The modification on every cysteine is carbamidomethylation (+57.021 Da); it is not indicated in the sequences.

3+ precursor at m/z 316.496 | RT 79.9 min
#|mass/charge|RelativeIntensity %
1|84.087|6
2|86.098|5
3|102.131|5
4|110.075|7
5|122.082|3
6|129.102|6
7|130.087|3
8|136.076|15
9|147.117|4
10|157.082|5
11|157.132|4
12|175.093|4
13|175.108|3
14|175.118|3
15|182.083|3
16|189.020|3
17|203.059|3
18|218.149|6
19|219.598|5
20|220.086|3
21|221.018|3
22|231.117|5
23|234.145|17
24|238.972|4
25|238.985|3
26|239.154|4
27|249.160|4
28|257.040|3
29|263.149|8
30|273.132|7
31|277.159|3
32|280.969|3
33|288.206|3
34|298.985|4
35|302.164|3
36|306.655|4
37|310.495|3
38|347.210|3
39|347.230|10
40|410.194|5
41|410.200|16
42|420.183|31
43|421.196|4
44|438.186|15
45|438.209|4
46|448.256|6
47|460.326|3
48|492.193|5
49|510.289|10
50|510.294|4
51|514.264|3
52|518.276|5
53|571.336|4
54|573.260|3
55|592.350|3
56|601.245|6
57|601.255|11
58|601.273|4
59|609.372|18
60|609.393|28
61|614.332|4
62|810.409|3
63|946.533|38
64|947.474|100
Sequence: HYHYLSK (fairly confident, 90%)
Modified residues: none
Molecular formula: C45H62N12O11
Share of listed intensity explained: 47%
Cleavages seen: 4 of 6
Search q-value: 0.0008
Order not fixed by the main ion series: Y2-H3, S6-K7
Peak assignments: immonium L/I (86.098), y1-H2O (129.102), y1-NH3 (130.087), immonium Y (136.076), b3²⁺ (219.598), y2 (234.145), a2 (273.132), prec-H2O³⁺ (310.495), y3 (347.230), a3 (410.194), b3-H2O (420.183), b3 (438.186), y4 (510.294), a4 (573.260), b4 (601.255), y6 (810.409), prec (947.474)

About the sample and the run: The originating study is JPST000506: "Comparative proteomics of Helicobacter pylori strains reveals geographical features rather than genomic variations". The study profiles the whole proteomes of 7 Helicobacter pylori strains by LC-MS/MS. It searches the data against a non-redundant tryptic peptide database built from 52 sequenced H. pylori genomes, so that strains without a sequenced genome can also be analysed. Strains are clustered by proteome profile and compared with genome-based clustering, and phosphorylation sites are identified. The sample: organism: Helicobacter pylori. For digestion, trypsin was used.